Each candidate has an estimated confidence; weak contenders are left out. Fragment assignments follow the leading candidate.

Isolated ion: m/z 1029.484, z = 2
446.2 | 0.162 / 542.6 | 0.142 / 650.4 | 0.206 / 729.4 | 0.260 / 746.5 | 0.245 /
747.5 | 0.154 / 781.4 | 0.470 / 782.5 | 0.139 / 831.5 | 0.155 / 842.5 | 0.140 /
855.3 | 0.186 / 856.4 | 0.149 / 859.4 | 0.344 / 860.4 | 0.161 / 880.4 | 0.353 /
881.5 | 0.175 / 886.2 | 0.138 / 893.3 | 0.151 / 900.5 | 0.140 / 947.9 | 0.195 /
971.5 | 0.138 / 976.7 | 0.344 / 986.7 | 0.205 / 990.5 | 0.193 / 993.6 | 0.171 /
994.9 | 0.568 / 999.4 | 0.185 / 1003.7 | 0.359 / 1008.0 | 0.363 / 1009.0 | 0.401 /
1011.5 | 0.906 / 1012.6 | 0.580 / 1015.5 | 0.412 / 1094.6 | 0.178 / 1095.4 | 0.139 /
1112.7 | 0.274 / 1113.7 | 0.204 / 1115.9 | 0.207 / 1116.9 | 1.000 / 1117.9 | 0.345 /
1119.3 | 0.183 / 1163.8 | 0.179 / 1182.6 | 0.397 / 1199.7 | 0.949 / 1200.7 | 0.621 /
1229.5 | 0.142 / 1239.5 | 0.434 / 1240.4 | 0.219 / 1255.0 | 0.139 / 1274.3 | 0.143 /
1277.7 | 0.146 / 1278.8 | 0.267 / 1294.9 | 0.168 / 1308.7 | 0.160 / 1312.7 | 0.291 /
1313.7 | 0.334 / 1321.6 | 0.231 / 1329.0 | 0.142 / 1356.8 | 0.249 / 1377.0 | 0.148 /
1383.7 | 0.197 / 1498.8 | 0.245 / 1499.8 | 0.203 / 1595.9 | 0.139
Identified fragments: y6 at 650.4; y7 +M at 781.4; y8 +V at 880.4; y9 +M at 1011.5; y10 +T at 1112.7; y11 +S at 1199.7; y12 +L at 1312.7; y13 +A at 1383.7; y14 +D at 1498.8; y17^2 +STI at 900.5; b8 at 859.4; b12 at 1277.7; y4-H2O at 446.2; b7-NH3 at 729.4; b8-NH3 at 842.5; a8 at 831.5; y7 isotope at 782.5; b8 isotope at 860.4; y8 isotope at 881.5; y9 isotope at 1012.6; y10 isotope at 1113.7; y11 isotope at 1200.7; y14 isotope at 1499.8
Putative peptide: (cam)-NSSTIDALSTMVMEGSMVK
Probability correct: 65%
Competing matches: another sequence or form, 35%
Precursor neutral mass: 2056.953 Da

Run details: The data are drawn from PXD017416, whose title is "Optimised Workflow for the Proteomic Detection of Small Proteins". The sample derives from Bacillus subtilis subsp. subtilis str. 168. The sample: strain: 168 trp+; material: cells; extract: Lys-C digest; method: LTQ Orbitrap Elite, CID. The data were collected using CID fragmentation. Low-resolution MS/MS; allow 0.5 m/z on fragment masses.